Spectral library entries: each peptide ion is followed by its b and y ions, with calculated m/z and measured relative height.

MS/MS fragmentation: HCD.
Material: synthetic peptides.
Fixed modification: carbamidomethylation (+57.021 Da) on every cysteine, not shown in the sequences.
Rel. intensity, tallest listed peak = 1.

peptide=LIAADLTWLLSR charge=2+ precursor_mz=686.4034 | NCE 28
175.119 -> I=0.082 <y1>
227.175 -> I=1.000 <b2>
262.151 -> I=0.204 <y2>
298.213 -> I=0.400 <b3>
369.250 -> I=0.056 <b4>
375.235 -> I=0.145 <y3>
388.227 -> I=0.004 <y6++>
444.769 -> I=0.003 <y7++>
484.277 -> I=0.106 <b5>
488.319 -> I=0.116 <y4>
537.801 -> I=0.003 <y9++>
573.319 -> I=0.009 <y10++>
597.361 -> I=0.021 <b6>
629.861 -> I=0.013 <y11++>
674.398 -> I=0.155 <y5>
698.408 -> I=0.012 <b7>
775.446 -> I=0.220 <y6>
884.488 -> I=0.012 <b8>
888.530 -> I=0.117 <y7>
997.572 -> I=0.006 <b9>
1003.557 -> I=0.183 <y8>
1074.594 -> I=0.145 <y9>
1110.656 -> I=0.001 <b10>
1145.631 -> I=0.129 <y10>

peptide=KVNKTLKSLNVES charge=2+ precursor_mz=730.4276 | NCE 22
228.171 -> I=0.025 <b2>
235.092 -> I=0.023 <y2>
448.204 -> I=0.039 <y4>
470.309 -> I=0.074 <b4>
563.851 -> I=0.098 <b10++>
571.356 -> I=0.030 <b5>
613.385 -> I=0.601 <b11++>
616.846 -> I=0.092 <y11++>
648.320 -> I=0.033 <y6>
666.380 -> I=0.121 <y12++>
677.906 -> I=1.000 <b12++>
684.440 -> I=0.055 <b6>
776.415 -> I=0.049 <y7>
812.535 -> I=0.078 <b7>
990.547 -> I=0.044 <y9>
1012.651 -> I=0.058 <b9>
1118.642 -> I=0.027 <y10>
1126.694 -> I=0.030 <b10>
1232.684 -> I=0.052 <y11>

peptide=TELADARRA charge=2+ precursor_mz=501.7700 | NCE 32
231.098 -> I=0.993 <b2>
237.151 -> I=0.985 <y4++>
246.156 -> I=0.071 <y2>
294.664 -> I=0.093 <y5++>
330.183 -> I=0.070 <y6++>
344.182 -> I=0.246 <b3>
386.725 -> I=1.000 <y7++>
402.257 -> I=0.056 <y3>
415.219 -> I=0.042 <b4>
451.246 -> I=0.156 <y8++>
457.246 -> I=0.181 <b8++>
473.294 -> I=0.279 <y4>
530.246 -> I=0.093 <b5>
588.321 -> I=0.082 <y5>
659.358 -> I=0.104 <y6>
757.384 -> I=0.048 <b7>
772.442 -> I=0.091 <y7>

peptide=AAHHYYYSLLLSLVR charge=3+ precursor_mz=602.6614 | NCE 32
143.081 -> I=0.006 <b2>
175.119 -> I=0.106 <y1>
274.187 -> I=0.063 <y2>
280.140 -> I=0.030 <b3>
290.635 -> I=0.010 <b5++>
294.197 -> I=0.013 <y5++>
350.739 -> I=0.005 <y6++>
372.167 -> I=0.079 <b6++>
387.271 -> I=0.125 <y3>
417.199 -> I=0.083 <b4>
453.698 -> I=0.088 <b7++>
474.303 -> I=0.790 <y4>
497.214 -> I=0.230 <b8++>
532.329 -> I=0.059 <y9++>
553.756 -> I=0.105 <b9++>
580.263 -> I=0.163 <b5>
587.388 -> I=1.000 <y5>
610.298 -> I=0.040 <b10++>
666.840 -> I=0.007 <b11++>
700.472 -> I=0.572 <y6>
743.326 -> I=0.201 <b6>
813.556 -> I=0.119 <y7>
832.451 -> I=0.010 <y13++>
900.588 -> I=0.144 <y8>
906.389 -> I=0.093 <b7>
993.421 -> I=0.134 <b8>
1063.651 -> I=0.035 <y9>
1106.505 -> I=0.105 <b9>
1219.589 -> I=0.042 <b10>
1389.778 -> I=0.004 <y11>

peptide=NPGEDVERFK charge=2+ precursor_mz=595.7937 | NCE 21
147.113 -> I=0.058 <y1>
212.103 -> I=0.140 <b2>
269.124 -> I=0.021 <b3>
294.181 -> I=0.042 <y2>
398.167 -> I=0.116 <b4>
450.282 -> I=0.098 <y3>
490.246 -> I=0.453 <y8++>
513.194 -> I=0.103 <b5>
522.741 -> I=0.046 <b9++>
538.772 -> I=1.000 <y9++>
612.262 -> I=0.021 <b6>
678.393 -> I=0.158 <y5>
741.305 -> I=0.058 <b7>
793.420 -> I=0.190 <y6>
897.406 -> I=0.023 <b8>
922.463 -> I=0.125 <y7>
979.484 -> I=0.150 <y8>
1044.474 -> I=0.059 <b9>

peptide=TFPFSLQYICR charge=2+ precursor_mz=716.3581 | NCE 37
175.119 -> I=0.111 <y1>
249.123 -> I=0.089 <b2>
335.150 -> I=0.113 <y2>
346.176 -> I=0.006 <b3>
448.234 -> I=0.102 <y3>
493.245 -> I=0.008 <b4>
592.300 -> I=0.049 <y9++>
611.297 -> I=0.302 <y4>
739.356 -> I=0.372 <y5>
852.440 -> I=0.275 <y6>
939.472 -> I=1.000 <y7>
1086.540 -> I=0.560 <y8>
1183.593 -> I=0.655 <y9>

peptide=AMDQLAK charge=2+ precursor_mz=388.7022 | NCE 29
147.113 -> I=0.890 <y1>
203.085 -> I=0.125 <b2>
218.150 -> I=0.388 <y2>
331.234 -> I=0.249 <y3>
459.293 -> I=0.082 <y4>
574.320 -> I=1.000 <y5>
705.360 -> I=0.261 <y6>